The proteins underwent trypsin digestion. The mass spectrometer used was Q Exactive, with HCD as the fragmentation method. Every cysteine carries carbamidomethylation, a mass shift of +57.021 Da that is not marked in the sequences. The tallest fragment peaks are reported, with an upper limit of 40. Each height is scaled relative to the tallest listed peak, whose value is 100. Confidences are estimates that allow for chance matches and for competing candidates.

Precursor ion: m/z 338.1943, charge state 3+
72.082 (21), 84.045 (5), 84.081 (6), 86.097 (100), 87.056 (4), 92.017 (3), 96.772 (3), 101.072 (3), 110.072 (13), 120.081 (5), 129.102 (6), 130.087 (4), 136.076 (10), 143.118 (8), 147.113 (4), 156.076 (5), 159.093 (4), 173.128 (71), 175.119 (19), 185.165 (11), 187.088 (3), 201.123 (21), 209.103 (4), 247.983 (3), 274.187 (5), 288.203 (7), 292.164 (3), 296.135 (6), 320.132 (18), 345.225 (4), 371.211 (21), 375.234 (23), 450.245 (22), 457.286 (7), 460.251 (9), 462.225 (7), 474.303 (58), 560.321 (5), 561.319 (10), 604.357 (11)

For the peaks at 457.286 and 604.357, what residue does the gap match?
The peaks are 147.071 apart, matching phenylalanine (F) with residue mass 147.068.

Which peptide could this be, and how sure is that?
LSAHFGRPK
Posterior probability: 0.99

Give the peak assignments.
- y1, 147.113
- y4, 457.286
- y5, 604.357
- y6^2, 371.211
- y8^2, 450.245
- b2, 201.123
- y1-18, 129.102
- y1-17, 130.087
- a2, 173.128
- int. AH, 209.103
- int. SAH, 296.135
- imm K-17, 84.081
- imm L/I, 86.097
- imm H, 110.072
- imm F, 120.081

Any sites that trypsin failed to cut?
Zero missed sites.

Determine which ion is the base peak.
The ion imm L/I accounts for m/z 86.097: the immonium ion of leucine or isoleucine.